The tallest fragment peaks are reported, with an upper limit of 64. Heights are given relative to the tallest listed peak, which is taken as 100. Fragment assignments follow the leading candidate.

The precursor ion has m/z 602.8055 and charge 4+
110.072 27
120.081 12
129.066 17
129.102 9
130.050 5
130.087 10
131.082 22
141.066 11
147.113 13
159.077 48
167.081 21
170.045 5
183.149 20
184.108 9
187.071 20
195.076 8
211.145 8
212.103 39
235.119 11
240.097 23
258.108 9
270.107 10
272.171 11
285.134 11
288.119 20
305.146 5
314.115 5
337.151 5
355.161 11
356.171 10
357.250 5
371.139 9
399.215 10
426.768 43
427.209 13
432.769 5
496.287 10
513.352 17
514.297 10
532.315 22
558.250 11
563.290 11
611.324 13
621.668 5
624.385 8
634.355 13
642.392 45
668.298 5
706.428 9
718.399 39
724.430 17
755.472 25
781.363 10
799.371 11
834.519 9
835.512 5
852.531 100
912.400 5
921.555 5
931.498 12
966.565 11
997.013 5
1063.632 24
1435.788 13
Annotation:
147.113 → y1
357.250 → y3
513.352 → y4
642.392 → y5
755.472 → y6
852.531 → y7
426.768 → y7 2+
966.565 → y8
1063.632 → y9
532.315 → y9 2+
1435.788 → y13
718.399 → y13 2+
931.498 → y17 2+
997.013 → y18 2+
563.290 → y20 4+
159.077 → b2
288.119 → b3
129.102 → y1-H2O
130.087 → y1-NH3
624.385 → y5-H2O
834.519 → y7-H2O
835.512 → y7-NH3
141.066 → b2-H2O
270.107 → b3-H2O
131.082 → a2
183.149 → internal PL-CO
184.108 → internal PN-CO
187.071 → internal GE
211.145 → internal PL
212.103 → internal PN
235.119 → internal HP
240.097 → internal EQ-H2O
258.108 → internal EQ
285.134 → internal FH
356.171 → internal AFH
427.209 → internal AAFH
496.287 → internal PLER
706.428 → internal PLERPI
110.072 → imm. H
120.081 → imm. F
Call: TGEQMAAFHPSSTPNPLERPIK (secure)
Matched intensity: 78%
Bond coverage: 13 of 21
Source protein: Rho GTPase-activating protein 25 (ARHGAP25, P42331)
Organism: Homo sapiens
Residues the ladder does not order: T1-G2, A6-H9, P10-T13, P20-I21

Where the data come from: Sample species: Homo sapiens. The peptide ions were fragmented by HCD.